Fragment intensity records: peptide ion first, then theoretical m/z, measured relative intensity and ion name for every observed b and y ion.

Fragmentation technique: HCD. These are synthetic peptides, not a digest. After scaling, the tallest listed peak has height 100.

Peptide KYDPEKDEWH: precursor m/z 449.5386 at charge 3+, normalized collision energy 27
470.712|100.00 y7^2+,
407.193|27.00 b3,
156.077|18.99 y1,
609.757|17.00 y9^2+,
586.226|12.00 y4,
714.321|9.00 y5,
342.156|8.00 y2,
528.225|8.00 y8^2+,
357.664|6.00 y5^2+,
633.288|4.00 b5,
843.363|4.00 y6,
940.416|3.00 y7,
438.709|2.00 b7^2+,
504.245|2.00 b4,
292.166|1.00 b2,
503.230|1.00 b8^2+

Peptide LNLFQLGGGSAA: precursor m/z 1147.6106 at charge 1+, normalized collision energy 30
341.218|100.00 b3,
228.134|98.00 b2,
616.345|54.98 b5,
729.429|40.99 b6,
532.273|38.99 y7,
488.287|34.01 b4,
660.331|16.00 y8,
419.188|13.00 y6,
786.451|9.00 b7,
843.472|8.00 b8,
900.494|6.00 b9,
987.526|6.00 b10,
807.400|5.00 y9,
362.167|4.00 y5

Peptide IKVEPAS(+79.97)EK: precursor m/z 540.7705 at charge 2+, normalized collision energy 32
242.186|100.00 b2,
839.355|77.00 y7,
611.244|58.98 y5,
341.255|41.99 b3,
470.297|24.00 b4,
484.228|20.00 y8^2+,
147.113|11.00 y1,
740.286|11.00 y6,
276.155|8.00 y2,
967.450|5.00 y8,
443.154|4.00 y3,
638.387|2.00 b6

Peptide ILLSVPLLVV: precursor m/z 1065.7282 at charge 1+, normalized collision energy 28
540.376|100.00 y5,
227.175|17.00 b2,
427.292|10.00 b4,
526.360|10.00 b5,
340.259|8.00 b3,
330.239|7.00 y3,
639.444|5.00 y6,
736.497|5.00 b7,
623.413|3.00 b6

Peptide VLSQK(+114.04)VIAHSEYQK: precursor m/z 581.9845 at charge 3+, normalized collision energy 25
766.397|100.00 y12^2+,
213.160|15.00 b2,
822.939|13.00 y13^2+,
658.852|8.00 y10^2+,
975.489|6.00 y8,
147.113|4.00 y1,
722.881|4.00 y11^2+,
769.457|4.00 b6,
385.232|3.00 b6^2+,
670.388|3.00 b5,
791.368|3.00 y6,
862.405|3.00 y7,
396.188|2.00 y6^2+,
488.248|2.00 y8^2+,
537.783|2.00 y9^2+,
654.309|2.00 y5,
1074.558|2.00 y9,
431.706|1.00 y7^2+,
799.420|1.00 b13^2+

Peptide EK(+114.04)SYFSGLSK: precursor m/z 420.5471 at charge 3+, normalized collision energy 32
491.282|100.00 y5,
234.145|72.02 y2,
404.250|52.98 y4,
638.351|27.00 y6,
147.113|21.00 y1,
347.229|16.00 y3,
372.188|10.00 b2,
459.220|6.00 b3,
622.283|6.00 b4,
246.145|4.00 y5^2+,
801.414|4.00 y7,
319.679|2.00 y6^2+,
769.352|2.00 b5,
888.446|2.00 y8,
401.211|1.00 y7^2+

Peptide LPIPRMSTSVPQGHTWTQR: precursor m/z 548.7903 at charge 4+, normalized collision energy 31
623.644|100.00 y16^3+,
555.776|62.26 y9^2+,
693.690|47.95 y18^3+,
211.144|23.47 b2,
691.352|18.37 y5,
885.433|18.37 y7,
661.339|16.32 y17^3+,
590.305|13.27 y4,
1110.544|13.27 y9,
175.119|10.21 y1,
886.436|8.16 y15^2+,
414.709|7.14 y6^2+,
443.220|6.12 y7^2+,
828.411|6.12 y6,
507.249|5.10 y8^2+,
934.963|5.10 y16^2+,
1013.491|5.10 y8,
404.225|4.08 y3,
808.386|3.06 y14^2+,
370.853|2.04 y9^3+,
501.270|2.04 b14^3+,
605.310|2.04 y10^2+,
303.178|1.02 y2,
539.260|1.02 y14^3+

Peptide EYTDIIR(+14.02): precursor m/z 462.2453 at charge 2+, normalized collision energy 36
415.303|100.00 y3,
631.377|91.02 y5,
530.330|85.99 y4,
189.135|83.98 y1,
302.219|75.00 y2,
794.441|6.00 y6,
293.113|4.00 b2

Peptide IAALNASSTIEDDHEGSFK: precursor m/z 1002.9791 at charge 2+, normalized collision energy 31
256.166|100.00 b3,
185.128|71.00 b2,
1451.629|70.02 y13,
1364.596|62.01 y12,
1636.708|54.00 y15,
704.336|50.00 y6,
1277.564|48.00 y11,
1522.666|46.00 y14,
1063.433|40.99 y9,
1176.517|37.01 y10,
819.363|30.00 y7,
934.390|29.00 y8,
567.277|23.00 y5,
438.235|15.00 y4,
369.250|10.00 b4,
554.330|10.00 b6,
818.858|10.00 y15^2+,
147.113|9.00 y1,
294.181|9.00 y2,
483.293|9.00 b5,
761.836|9.00 y14^2+,
726.318|7.00 y13^2+,
910.919|6.00 y17^2+,
1820.830|6.00 y17

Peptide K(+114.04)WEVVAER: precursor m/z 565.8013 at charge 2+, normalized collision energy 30
702.378|100.00 y6,
888.457|38.99 y7,
573.336|35.01 y5,
474.267|26.00 y4,
375.199|21.00 y3,
429.224|17.00 b2,
558.267|13.00 b3,
175.119|9.00 y1,
657.336|7.00 b4,
304.162|4.00 y2,
756.404|4.00 b5,
827.441|2.00 b6,
956.484|2.00 b7

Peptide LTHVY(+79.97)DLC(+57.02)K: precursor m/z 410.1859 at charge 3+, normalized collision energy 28
558.233|100.00 y8^2+,
877.353|77.00 y6,
507.709|60.01 y7^2+,
778.284|41.99 y5,
307.143|40.99 y2,
147.113|35.01 y1,
420.228|25.00 y3,
809.323|21.00 b6,
535.254|20.00 y4,
352.198|18.01 b3,
215.139|5.00 b2,
451.266|4.00 b4